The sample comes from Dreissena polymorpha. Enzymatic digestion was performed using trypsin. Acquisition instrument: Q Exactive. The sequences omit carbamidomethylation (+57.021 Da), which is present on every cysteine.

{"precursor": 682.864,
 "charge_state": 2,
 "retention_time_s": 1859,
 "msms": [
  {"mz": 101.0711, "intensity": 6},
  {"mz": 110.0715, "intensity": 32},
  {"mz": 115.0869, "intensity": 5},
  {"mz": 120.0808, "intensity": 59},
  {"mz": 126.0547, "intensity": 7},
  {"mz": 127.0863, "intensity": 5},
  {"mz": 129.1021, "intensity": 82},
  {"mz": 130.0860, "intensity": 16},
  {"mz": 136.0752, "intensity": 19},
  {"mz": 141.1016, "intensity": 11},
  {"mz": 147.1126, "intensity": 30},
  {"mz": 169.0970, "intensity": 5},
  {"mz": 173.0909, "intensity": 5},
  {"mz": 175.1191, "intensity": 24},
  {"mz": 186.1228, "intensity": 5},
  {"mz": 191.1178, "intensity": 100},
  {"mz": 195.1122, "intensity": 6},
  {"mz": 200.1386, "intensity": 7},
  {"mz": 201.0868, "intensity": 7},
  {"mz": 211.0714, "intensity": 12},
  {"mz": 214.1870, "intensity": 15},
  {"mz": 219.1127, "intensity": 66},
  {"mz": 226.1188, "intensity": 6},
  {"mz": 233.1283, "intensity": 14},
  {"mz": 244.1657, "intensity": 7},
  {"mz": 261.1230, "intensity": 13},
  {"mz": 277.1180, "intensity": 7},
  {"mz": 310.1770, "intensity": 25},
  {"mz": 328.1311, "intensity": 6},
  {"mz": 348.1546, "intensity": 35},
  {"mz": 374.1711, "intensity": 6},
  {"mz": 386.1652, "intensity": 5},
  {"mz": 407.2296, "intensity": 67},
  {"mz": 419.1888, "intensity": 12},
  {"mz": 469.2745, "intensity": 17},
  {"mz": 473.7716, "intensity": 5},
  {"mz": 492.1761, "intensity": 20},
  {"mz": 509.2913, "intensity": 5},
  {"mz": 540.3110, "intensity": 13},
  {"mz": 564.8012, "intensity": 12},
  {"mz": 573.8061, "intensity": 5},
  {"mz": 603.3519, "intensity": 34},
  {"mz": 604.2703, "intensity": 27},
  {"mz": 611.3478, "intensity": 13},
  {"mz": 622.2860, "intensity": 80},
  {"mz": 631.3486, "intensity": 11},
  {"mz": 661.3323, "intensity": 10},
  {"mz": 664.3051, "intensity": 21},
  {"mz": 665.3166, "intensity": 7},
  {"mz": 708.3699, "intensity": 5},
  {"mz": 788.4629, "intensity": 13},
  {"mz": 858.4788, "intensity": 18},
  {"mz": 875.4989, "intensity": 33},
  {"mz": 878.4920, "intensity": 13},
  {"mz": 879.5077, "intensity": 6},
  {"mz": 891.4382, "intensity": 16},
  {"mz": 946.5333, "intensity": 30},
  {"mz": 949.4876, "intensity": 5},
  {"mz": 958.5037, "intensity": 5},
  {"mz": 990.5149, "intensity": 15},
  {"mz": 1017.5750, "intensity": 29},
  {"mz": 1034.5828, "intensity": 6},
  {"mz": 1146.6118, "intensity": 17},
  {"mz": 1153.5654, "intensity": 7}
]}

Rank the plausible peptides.
AFEAASGKPVPYK
ID confidence: 99%

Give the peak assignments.
120.0808 [imm. F]; 129.1021 [y(1)-H2O]; 130.0860 [y(1)-NH3]; 136.0752 [imm. Y]; 147.1126 [y(1)]; 173.0909 [internal EA-CO]; 186.1228 [internal GK]; 191.1178 [a(2)]; 201.0868 [internal EA]; 219.1127 [b(2)]; 233.1283 [internal PY-CO]; 261.1230 [internal PY]; 277.1180 [internal FE]; 310.1770 [y(2)]; 348.1546 [b(3)]; 407.2296 [y(3)]; 419.1888 [b(4)]; 473.7716 [y(9)++]; 509.2913 [y(10)++]; 564.8012 [y(11)-H2O++]; 573.8061 [y(11)++]; 603.3519 [y(5)]; 788.4629 [y(7)]; 858.4788 [y(8)-NH3]; 875.4989 [y(8)]; 946.5333 [y(9)]; 958.5037 [b(10)]; 1017.5750 [y(10)]; 1146.6118 [y(11)]

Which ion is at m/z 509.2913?
m/z 509.2913 is y(10)++: the last 10 residues (AASGKPVPYK), charge 2+.

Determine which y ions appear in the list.
y1, y2, y3, y5, y7, y8, y9, y10 and y11.

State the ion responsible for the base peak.
mz=191.1178; ion=a(2); description=the first 2 residues (AF), charge 1+, minus CO

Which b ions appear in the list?
b2, b3, b4 and b10.